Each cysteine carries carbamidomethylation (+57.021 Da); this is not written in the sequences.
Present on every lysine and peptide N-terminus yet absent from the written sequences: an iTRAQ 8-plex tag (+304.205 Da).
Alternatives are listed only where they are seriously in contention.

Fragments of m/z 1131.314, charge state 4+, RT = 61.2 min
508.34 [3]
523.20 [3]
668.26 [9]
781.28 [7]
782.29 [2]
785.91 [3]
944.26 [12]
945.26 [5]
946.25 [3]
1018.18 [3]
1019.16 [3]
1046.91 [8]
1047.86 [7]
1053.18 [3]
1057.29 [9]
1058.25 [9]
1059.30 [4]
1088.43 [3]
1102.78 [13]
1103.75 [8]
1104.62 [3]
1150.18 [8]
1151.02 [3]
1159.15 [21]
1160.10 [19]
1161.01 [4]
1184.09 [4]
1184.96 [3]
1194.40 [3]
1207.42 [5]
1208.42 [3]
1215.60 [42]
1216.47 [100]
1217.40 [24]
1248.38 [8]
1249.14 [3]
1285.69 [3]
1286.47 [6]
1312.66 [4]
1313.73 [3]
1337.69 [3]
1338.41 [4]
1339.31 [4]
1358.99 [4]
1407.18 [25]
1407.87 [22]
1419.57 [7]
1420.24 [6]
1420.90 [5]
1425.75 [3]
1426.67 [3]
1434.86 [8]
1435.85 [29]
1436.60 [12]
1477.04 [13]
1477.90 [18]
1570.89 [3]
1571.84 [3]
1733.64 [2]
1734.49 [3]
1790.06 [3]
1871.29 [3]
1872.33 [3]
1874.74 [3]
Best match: NM[Oxidation]QEPIALHEM[Oxidation]DTSNGVLLPFYDPDTSIIYLCGK (90%)
Modified residues: oxidation on M2 and oxidation on M11
Formula: C186[13C]14H313N47[15N]2O63S3
Calculated monoisotopic mass: 4521.2367 Da
Cleavages seen: 9 of 33
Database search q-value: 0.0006
Source protein: Coronin (Coro1c, A6J220)
Protein positions: 252-285
Order not shown by the fragments: N1-T13, S14-L18, P20-F21, Y22-D23, P24-I28, C32-K34
Interpreted peaks: y3 = 668.26 | y4 = 781.28 | y5 = 944.26 | y6 = 1057.29 | y11(2+) = 785.91 | y15(2+) = 1046.91 | y21(2+) = 1338.41 | b18(2+) = 1159.15 | b19(2+) = 1215.60 | b21(2+) = 1337.69 | b23(2+) = 1477.04 | b30(2+) = 1871.29 | b17(2+) or y26(3+) = 1102.78 | b18-18(2+) or b18-17(2+) = 1150.18 | y4+i = 782.29 | y5+i = 945.26

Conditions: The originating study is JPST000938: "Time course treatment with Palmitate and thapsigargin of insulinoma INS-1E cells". Material from Rattus rattus was analysed. The sample: material: INS-1E insulinoma cells; strain: INS-1E. For digestion, trypsin was used. Instrument: LTQ Orbitrap Velos (fragmentation by CID). MS2 resolution: low (0.5 m/z tolerance).